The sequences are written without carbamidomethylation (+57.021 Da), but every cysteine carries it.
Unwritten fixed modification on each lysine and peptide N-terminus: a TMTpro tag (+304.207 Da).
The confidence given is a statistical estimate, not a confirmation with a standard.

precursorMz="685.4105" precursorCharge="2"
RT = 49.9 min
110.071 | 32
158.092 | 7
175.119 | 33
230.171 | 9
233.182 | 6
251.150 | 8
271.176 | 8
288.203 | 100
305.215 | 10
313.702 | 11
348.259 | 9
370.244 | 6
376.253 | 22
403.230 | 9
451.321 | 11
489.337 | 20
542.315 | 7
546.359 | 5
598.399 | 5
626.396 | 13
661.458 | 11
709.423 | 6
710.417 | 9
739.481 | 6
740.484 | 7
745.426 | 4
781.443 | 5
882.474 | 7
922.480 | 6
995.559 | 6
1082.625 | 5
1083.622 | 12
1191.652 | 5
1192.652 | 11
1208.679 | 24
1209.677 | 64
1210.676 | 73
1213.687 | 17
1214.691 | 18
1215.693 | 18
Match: ALHLVEDLR
Probability correct: 99%
Theoretical neutral mass: 1368.8050 Da | Intensity explained: 45% | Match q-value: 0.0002 | Precursor neutral mass: 1368.806 Da | Order not fixed by the main ion series: V5-E6
Assignments: 175.119 = y1, 288.203 = y2, 403.230 = y3, 376.253 = b1, 489.337 = b2, 626.396 = b3, 739.481 = b4, 370.244 = b4^2+, 1082.625 = b7, 158.092 = y1-NH3, 271.176 = y2-NH3, 348.259 = a1, 598.399 = a3, 251.150 = internal LH, 110.071 = imm. H, 305.215 = whole tag

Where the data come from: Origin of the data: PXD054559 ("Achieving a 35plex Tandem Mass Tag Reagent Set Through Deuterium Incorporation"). The sample originates from Homo sapiens. Conditions of this sample: material: cells. Digestion protease: trypsin. Method used for fragmentation: HCD.